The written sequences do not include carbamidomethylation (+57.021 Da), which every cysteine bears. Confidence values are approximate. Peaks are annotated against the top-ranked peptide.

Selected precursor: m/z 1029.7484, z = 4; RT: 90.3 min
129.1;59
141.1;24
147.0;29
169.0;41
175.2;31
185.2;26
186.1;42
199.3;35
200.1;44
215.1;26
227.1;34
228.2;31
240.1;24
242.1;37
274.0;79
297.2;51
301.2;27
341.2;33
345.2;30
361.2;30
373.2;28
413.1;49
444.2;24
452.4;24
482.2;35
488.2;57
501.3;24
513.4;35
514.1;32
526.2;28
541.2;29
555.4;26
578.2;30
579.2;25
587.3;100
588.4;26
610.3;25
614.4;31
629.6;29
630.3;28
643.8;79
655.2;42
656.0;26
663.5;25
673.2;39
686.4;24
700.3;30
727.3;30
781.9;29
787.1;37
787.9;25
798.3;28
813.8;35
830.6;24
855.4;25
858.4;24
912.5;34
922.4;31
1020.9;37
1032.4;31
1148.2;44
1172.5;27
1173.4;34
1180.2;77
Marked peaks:
147.0: y1
361.2: y3
922.4: y8
1172.5: y10
1180.2: y21++
787.1: y21+++
274.0: b3
373.2: b4
488.2: b5
673.2: b7
912.5: b10
1173.4: b13
587.3: b13++
643.8: b14++
700.3: b15++
813.8: b17++
129.1: y1-H2O
242.1: y2-H2O
686.4: y6-H2O
141.1: b2-H2O
655.2: b7-H2O
345.2: a4
Interpretation: TGDVDGKPAAGGM(+15.99)LLQVMPAQNAQAEDFDHLAM(+15.99)LTETIK
P(correct): 90%
Mods: oxidation on M13 and oxidation on M33
Matched intensity: 43%
Bonds covered: 14 of 38
Observed mass: 4114.964 Da
Order not shown by the fragments: T1-D3, G6-K7, P8-A10, G11-M13, Q16-V17, P19-D29, H30-L31, A32-E36, T37-I38

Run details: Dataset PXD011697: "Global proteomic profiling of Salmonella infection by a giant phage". The sample is from Salmonella phage SPN3US. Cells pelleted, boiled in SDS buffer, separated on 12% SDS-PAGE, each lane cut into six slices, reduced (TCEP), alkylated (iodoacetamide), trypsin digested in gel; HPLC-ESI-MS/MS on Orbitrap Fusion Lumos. Sample details: material: cells; medium: M9CA medium with glucose. The peptides come from proteins digested with trypsin. Analysis was carried out on Orbitrap Fusion Lumos. Fragment tolerance: 0.5 m/z.